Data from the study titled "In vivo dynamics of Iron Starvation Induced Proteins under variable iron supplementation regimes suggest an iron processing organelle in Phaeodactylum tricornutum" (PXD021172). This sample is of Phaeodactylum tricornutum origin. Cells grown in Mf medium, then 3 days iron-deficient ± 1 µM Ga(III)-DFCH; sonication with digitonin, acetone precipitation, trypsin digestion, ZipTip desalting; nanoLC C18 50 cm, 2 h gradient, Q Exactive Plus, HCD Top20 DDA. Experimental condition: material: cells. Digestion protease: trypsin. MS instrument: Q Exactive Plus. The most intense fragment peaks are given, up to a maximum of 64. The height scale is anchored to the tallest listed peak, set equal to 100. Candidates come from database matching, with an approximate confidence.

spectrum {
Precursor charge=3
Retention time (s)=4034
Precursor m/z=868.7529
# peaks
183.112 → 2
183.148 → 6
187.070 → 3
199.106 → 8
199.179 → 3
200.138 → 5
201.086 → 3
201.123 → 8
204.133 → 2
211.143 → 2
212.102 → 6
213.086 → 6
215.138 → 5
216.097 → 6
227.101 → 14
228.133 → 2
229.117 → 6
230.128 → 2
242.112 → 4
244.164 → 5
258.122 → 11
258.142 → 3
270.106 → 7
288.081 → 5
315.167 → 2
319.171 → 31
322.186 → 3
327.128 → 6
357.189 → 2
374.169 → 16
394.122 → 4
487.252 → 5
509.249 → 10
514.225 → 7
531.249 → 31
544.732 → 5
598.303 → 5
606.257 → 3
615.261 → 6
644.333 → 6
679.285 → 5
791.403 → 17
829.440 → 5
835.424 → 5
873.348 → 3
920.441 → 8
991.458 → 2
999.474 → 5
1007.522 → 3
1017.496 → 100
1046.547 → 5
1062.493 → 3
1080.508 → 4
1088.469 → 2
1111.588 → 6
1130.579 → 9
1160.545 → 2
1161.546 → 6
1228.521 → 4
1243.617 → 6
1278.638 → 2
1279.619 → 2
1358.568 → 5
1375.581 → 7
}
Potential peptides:
* WAVENSGENTGTEVIPEFIPDGSR [highly likely]
Modifications: none
Chemical formula: C113H170N30O41
Precursor mass error: +8.8 ppm
Intensity explained: 71%
Cleavages seen: 11 of 23
Protein match: Uncharacterized protein (PTTT1_LOCUS16749, A0A8J9STN8)
Residues: 19-42
Taxon: Phaeodactylum tricornutum
Neutral mass: 2603.237 Da
Residues the ladder does not order: W1-A2, E4-T10, G11-E13, P20-D21, G22-R24
Ion assignments: 319.171 is y3, 531.249 is y5, 644.333 is y6, 791.403 is y7, 920.441 is y8, 1017.496 is y9, 509.249 is y9 2+, 1130.579 is y10, 258.122 is b2, 357.189 is b3, 1088.469 is b10, 1375.581 is b13, 514.225 is y5-NH3, 999.474 is y9-H2O, 1228.521 is b12-H2O, 230.128 is a2, 183.148 is internal-IP-CO, 187.070 is internal-GE, 199.106 is internal-PE-CO, 201.123 is internal-VE-CO, 211.143 is internal-IP, 213.086 is internal-PD, 216.097 is internal-NT, 227.101 is internal-PE, 229.117 is internal-VE, 270.106 is internal-PDG, 374.169 is internal-PEF, 487.252 is internal-IPEF